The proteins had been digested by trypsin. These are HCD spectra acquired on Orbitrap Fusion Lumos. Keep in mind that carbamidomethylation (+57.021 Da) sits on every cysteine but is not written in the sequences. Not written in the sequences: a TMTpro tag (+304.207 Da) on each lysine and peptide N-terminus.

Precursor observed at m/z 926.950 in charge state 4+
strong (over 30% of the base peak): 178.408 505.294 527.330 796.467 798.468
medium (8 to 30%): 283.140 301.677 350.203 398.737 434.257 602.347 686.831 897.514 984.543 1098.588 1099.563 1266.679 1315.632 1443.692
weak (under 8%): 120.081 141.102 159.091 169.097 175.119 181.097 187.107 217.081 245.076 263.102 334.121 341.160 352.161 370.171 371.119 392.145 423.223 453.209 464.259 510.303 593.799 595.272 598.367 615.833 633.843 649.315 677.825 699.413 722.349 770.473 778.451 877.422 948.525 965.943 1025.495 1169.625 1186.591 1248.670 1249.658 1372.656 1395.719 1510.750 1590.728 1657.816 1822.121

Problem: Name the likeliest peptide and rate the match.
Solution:
  EAPPVEGDSEGAM[Oxidation]WTAVFDEPANSTPTAPGVVR (0.99)

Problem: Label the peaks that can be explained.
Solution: 175.119 = y1, 527.330 = y5, 598.367 = y6, 796.467 = y8, 398.737 = y8++, 897.514 = y9, 1098.588 = y11, 1169.625 = y12, 1266.679 = y13, 633.843 = y13++, 1395.719 = y14, 1510.750 = y15, 1657.816 = y16, 434.257 = b1, 505.294 = b2, 602.347 = b3, 798.468 = b5, 1099.563 = b8, 1186.591 = b9, 1315.632 = b10, 1372.656 = b11, 1443.692 = b12, 1590.728 = b13, 510.303 = y5-NH3, 778.451 = y8-H2O, 1248.670 = y13-H2O, 1249.658 = y13-NH3, 770.473 = a5, 141.102 = internal-AP-CO, 169.097 = internal-AP, 217.081 = internal-SE, 245.076 = internal-DE, 263.102 = internal-FD, 283.140 = internal-PAN, 334.121 = internal-M[Oxidation]W, 370.171 = internal-PANS, 392.145 = internal-FDE, 423.223 = internal-PPVE, 595.272 = internal-PPVEGD, 120.081 = imm(F), 159.091 = imm(W)